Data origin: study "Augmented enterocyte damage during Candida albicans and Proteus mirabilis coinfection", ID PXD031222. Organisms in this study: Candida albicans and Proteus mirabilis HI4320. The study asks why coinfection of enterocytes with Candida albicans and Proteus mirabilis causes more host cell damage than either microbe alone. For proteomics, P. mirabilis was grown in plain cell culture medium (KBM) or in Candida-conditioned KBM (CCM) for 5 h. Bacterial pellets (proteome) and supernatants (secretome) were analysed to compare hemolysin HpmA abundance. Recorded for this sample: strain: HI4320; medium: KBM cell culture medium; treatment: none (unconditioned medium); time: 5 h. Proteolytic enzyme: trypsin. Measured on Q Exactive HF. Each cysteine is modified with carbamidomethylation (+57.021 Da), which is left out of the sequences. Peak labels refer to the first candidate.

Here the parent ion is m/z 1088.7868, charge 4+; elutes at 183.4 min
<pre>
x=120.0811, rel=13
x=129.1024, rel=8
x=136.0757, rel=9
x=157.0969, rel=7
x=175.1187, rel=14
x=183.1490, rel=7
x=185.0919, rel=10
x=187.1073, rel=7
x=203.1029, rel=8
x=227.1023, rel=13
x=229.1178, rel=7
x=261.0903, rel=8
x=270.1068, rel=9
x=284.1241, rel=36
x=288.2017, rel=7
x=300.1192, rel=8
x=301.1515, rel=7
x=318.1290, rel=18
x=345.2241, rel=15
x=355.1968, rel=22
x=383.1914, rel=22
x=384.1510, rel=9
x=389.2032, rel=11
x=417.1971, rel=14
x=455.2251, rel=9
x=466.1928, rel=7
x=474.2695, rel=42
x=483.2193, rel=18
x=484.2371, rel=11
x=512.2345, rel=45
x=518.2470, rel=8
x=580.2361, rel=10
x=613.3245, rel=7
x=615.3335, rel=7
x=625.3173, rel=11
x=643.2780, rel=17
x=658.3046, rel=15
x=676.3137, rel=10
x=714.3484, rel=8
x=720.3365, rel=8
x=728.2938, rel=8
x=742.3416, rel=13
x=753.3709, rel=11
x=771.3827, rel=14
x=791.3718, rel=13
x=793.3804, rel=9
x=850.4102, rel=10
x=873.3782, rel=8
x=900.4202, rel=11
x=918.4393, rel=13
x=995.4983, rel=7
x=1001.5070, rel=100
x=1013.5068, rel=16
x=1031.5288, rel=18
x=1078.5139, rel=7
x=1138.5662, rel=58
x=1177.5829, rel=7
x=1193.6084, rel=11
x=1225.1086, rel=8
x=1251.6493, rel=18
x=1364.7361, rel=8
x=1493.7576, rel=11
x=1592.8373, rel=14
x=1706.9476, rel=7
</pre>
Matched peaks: 1001.51 (y9+), 1138.57 (y10+), 512.23 (internal PEGVE), 474.27 (y4+), 284.12 (internal PEG), 383.19 (internal PEGV), 1031.53 (b10+), 1251.65 (y11+), 318.13 (b3+), 483.22 (internal PGDNV), 643.28 (internal PEGVEM), 1013.51 (y27+++), 345.22 (y3+), 658.30 (b7-H2O+), 175.12 (y1+), 417.20 (b4+), 771.38 (b8-H2O+), 1592.84 (y14+), 918.44 (b9+), 791.37 (y7+), 227.10 (internal PE), 389.20 (a4+), 900.42 (b9-H2O+), 1493.76 (y13+), 676.31 (b7+), 185.09 (b2-H2O+), 384.15 (internal PGDN), 270.11 (internal PGD), 300.12 (b3-H2O+), 261.09 (internal EM), 129.10 (internal GV-CO), 1364.74 (y12+), 1225.11 (y22++), 203.10 (b2+), 518.25 (b5+), 720.34 (y6+), 288.20 (y2+), 157.10 (internal GV), 229.12 (internal VE)
Candidate peptides: {"TTDVTGTIELPEGVEMVMPGDNVNM(ox)IVELIHPIAMDEGLR": "moderate", "TTDVTGTIELPEGVEMVM(ox)PGDNVNMIVELIHPIAMDEGLR": "very weak", "TTDVTGTIELPEGVEM(ox)VMPGDNVNMIVELIHPIAMDEGLR": "very weak"}
Localization is not certain.
Protein: Elongation factor Tu (tufB, B4F1I0) | Location: 335-374 | Measured neutral mass: 4351.118 Da